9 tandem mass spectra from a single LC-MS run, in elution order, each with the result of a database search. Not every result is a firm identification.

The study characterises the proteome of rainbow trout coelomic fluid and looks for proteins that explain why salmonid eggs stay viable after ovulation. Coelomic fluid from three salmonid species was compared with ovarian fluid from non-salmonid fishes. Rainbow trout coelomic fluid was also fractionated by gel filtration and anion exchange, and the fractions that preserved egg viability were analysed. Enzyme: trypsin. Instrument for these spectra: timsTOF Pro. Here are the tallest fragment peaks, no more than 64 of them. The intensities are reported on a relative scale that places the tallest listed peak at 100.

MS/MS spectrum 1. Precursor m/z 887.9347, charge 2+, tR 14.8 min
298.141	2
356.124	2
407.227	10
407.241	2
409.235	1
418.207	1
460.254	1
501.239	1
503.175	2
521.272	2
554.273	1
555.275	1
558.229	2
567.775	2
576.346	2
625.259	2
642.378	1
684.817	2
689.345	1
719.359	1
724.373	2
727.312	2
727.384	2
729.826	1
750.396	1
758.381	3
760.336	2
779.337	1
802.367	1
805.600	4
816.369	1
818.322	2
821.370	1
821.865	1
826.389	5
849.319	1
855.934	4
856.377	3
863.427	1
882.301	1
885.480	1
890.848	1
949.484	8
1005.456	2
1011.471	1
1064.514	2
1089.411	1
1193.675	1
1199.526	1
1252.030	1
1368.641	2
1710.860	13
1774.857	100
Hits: {"VC[Carbamidomethyl]SVHKDPQM[Oxidation]AVPYK": "90%"}
Explained peaks: 407.23 = y3, 724.37 = y6, 949.48 = y8, 1064.51 = y9, 758.38 = y13++, 826.39 = b7, 1368.64 = b12, 684.82 = b12++, 418.21 = y7-NH3++, 885.48 = y8-CH4SO, 855.93 = parent-CH4SO++, 1774.86 = parent

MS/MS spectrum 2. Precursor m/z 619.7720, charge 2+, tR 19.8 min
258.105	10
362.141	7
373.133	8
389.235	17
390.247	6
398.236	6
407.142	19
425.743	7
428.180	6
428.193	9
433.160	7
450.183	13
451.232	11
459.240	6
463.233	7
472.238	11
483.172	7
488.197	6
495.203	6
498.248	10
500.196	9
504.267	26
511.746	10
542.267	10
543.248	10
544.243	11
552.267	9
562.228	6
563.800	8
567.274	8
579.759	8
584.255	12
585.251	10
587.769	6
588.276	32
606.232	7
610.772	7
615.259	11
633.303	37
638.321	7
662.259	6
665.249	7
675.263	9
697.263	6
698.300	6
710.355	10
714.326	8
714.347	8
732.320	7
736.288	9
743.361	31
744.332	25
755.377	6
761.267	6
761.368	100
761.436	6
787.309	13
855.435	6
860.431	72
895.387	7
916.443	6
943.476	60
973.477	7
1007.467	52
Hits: {"AC[Carbamidomethyl]M[Oxidation]VQEDLEK": "99%"}
Explained peaks: 389.24 = y3, 504.27 = y4, 633.30 = y5, 761.37 = y6, 860.43 = y7, 1007.47 = y8, 584.26 = y9++, 606.23 = b5, 743.36 = y6-H2O, 744.33 = y6-NH3, 587.77 = parent-CH4SO++, 610.77 = parent-H2O++, 258.11 = int. QE, 373.13 = int. QED, 407.14 = int. C[Carbamidomethyl]M[Oxidation]V

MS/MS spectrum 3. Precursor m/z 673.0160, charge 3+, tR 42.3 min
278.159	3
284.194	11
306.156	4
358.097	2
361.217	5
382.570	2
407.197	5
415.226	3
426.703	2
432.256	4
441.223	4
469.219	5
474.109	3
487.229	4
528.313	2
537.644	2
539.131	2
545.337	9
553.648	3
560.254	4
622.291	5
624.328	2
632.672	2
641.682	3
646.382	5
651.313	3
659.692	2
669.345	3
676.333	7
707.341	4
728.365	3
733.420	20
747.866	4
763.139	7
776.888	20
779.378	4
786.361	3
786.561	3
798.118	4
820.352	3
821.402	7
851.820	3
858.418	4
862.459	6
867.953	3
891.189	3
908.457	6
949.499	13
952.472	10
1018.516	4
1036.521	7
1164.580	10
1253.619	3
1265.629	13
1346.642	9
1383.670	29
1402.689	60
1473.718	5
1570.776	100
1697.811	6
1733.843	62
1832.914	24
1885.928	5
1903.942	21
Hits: {"LAVYPAHTQSSESTLASVR": "99%"}
Explained peaks: 361.22 = y3, 432.26 = y4, 545.34 = y5, 646.38 = y6, 733.42 = y7, 862.46 = y8, 949.50 = y9, 1036.52 = y10, 1164.58 = y11, 1265.63 = y12, 1402.69 = y13, 1473.72 = y14, 1570.78 = y15, 1733.84 = y16, 1832.91 = y17, 1903.94 = y18, 952.47 = y18++, 284.19 = b3, 415.23 = y4-NH3, 528.31 = y5-NH3, 1018.52 = y10-H2O, 728.37 = y14-H2O++, 776.89 = y15-H2O++, 858.42 = y16-H2O++, 908.46 = y17-NH3++, 1885.93 = y18-H2O, 306.16 = int. PAH, 469.22 = int. YPAH, 622.29 = int. PAHTQS

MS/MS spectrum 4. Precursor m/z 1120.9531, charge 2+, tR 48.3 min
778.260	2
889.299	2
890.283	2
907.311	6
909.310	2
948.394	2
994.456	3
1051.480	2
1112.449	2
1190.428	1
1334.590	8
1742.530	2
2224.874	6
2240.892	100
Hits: {"SEESC[Carbamidomethyl]NAEPDAGPC[Carbamidomethyl]FGMVQR": "90%"}
Explained peaks: 994.46 = y8, 1051.48 = y9, 1334.59 = y12, 948.39 = y17++, 778.26 = b7, 907.31 = b8, 1190.43 = b11, 889.30 = b8-H2O, 890.28 = b8-NH3, 1112.45 = parent-NH3++, 2240.89 = parent

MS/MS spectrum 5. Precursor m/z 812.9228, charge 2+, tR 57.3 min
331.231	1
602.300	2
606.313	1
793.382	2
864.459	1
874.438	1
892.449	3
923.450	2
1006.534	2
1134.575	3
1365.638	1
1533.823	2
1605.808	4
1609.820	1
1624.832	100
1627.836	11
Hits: {"REYSVGTVLEC[Carbamidomethyl]AIK": "90%"}
Explained peaks: 331.23 = y3, 793.38 = b7, 892.45 = b8, 1134.58 = b10, 1365.64 = b12, 602.30 = y5-H2O, 874.44 = b8-H2O, 864.46 = a8, 1624.83 = parent

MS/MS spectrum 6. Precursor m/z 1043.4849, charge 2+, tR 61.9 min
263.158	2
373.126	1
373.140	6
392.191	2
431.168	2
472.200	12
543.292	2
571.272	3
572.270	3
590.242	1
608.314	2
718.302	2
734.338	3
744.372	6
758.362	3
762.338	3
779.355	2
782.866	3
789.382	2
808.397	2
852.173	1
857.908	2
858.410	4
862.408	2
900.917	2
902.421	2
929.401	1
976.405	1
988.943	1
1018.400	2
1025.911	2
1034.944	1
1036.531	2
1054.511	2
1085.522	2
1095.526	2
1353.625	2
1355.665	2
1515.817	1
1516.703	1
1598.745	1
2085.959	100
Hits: {"NEEVVYSC[Carbamidomethyl]VVYHESMIK": "90%"}
Explained peaks: 744.37 = y6, 758.36 = y12++, 373.14 = b3, 472.20 = b4, 571.27 = b5, 734.34 = b6, 2085.96 = parent

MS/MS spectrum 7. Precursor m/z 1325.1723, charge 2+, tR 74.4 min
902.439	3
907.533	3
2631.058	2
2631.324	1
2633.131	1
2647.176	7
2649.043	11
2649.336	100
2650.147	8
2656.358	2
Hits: {"SM[Oxidation]GQVGLGGVPGDGFGAAPAPPPIQTVR": "60%", "other": "40%"}
Explained peaks: 907.53 = y8, 902.44 = b10, 2649.34 = parent

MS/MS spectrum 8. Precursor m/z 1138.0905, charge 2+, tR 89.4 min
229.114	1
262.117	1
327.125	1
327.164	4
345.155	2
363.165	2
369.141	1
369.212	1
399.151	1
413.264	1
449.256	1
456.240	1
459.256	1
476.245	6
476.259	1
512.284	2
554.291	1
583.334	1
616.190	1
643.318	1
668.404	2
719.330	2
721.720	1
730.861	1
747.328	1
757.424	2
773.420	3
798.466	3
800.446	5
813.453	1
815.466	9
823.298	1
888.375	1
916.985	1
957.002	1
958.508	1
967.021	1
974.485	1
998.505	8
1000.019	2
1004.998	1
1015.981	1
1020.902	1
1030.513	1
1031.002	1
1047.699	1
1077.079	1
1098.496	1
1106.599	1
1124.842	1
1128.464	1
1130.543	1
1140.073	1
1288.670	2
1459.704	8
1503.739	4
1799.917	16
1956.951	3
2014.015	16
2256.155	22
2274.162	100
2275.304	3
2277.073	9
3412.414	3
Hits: {"FNTLPSLGSADLQMPNLESLK": "90%"}
Explained peaks: 800.45 = y7, 957.00 = y18++, 2014.02 = y19, 262.12 = b2, 363.17 = b3, 476.25 = b4, 773.42 = b7, 1799.92 = b17, 998.51 = y19-H2O++, 345.16 = b3-H2O, 643.32 = b6-NH3

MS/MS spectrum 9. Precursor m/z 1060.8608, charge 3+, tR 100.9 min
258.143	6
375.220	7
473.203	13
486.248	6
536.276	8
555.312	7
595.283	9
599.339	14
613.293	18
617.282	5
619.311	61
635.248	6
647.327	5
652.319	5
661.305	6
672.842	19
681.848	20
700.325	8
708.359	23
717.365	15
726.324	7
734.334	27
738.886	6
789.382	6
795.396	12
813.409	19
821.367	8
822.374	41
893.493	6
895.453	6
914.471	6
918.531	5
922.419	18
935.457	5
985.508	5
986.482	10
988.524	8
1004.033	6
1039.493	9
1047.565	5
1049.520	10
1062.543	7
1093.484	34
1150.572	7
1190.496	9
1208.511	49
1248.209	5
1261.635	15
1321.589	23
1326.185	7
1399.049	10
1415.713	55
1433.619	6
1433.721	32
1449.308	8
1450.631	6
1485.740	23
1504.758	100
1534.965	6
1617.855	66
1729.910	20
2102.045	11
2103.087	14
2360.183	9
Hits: {"GGVGDQVSLTAYITAALLELDGNTSDPM[Oxidation]VEK": "99%"}
Explained peaks: 375.22 = y3, 619.31 = y5, 734.33 = y6, 821.37 = y7, 922.42 = y8, 1093.48 = y10, 1208.51 = y11, 1321.59 = y12, 661.31 = y12++, 1450.63 = y13, 613.29 = b7, 700.33 = b8, 813.41 = b9, 914.47 = b10, 985.51 = b11, 1261.64 = b13, 1433.72 = b15, 1504.76 = b16, 1617.86 = b17, 2360.18 = b24, 258.14 = y2-H2O, 555.31 = y5-CH4SO, 1190.50 = y11-H2O, 1433.62 = y13-NH3, 595.28 = b7-H2O, 795.40 = b9-H2O, 1415.71 = b15-H2O, 473.20 = int. PM[Oxidation]VE